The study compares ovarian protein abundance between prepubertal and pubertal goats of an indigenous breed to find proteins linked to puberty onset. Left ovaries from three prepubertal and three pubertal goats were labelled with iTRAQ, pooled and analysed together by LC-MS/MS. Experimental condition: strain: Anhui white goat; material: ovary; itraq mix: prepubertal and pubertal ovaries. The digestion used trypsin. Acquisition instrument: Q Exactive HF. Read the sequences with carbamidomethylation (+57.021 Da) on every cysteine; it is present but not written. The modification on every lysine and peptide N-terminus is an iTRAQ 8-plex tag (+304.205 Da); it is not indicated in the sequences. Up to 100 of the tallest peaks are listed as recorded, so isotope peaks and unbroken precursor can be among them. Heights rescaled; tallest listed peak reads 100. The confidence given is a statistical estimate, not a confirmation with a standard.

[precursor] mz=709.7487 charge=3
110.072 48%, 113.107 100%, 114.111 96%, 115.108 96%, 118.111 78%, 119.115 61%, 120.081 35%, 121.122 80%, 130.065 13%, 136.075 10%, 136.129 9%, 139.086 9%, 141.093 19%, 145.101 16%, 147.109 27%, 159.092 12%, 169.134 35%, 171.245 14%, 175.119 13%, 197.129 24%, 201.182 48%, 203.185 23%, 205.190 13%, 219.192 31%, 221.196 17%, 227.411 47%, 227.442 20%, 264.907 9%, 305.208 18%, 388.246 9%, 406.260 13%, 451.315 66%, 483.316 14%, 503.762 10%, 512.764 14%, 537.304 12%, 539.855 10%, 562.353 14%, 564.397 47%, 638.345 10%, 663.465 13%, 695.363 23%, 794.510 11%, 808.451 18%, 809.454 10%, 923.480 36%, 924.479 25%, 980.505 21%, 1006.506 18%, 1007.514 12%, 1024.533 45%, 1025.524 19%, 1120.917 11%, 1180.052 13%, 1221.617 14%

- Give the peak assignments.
  451.315: y1 +K; 564.397: y2 +I; 663.465: y3 +V; 794.510: y4 +M; 406.260: b1 +T; 537.304: b2 +M; 638.345: b3 +T; 695.363: b4 +G; 808.451: b5 +L; 923.480: b6 +D; 1024.533: b7 +T; 1006.506: b7-H2O; 113.107: tag reporter; 114.111: tag reporter; 115.108: tag reporter; 118.111: tag reporter; 119.115: tag reporter; 121.122: tag reporter; 809.454: b5 M+1; 924.479: b6 M+1; 1007.514: b7-H2O M+1

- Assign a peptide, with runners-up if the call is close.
  - TMTGLDTPVLMVIK, near certain

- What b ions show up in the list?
  b1, b2, b3, b4, b5, b6 and b7.

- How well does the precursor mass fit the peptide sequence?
  m/z calculated: 709.7508. Resulting error: -2.9 ppm.

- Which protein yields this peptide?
  Oxidation resistance protein 1 (OXR1, A0A452FDS1), residues 723 to 736 (other genes whose proteins hold it: 3).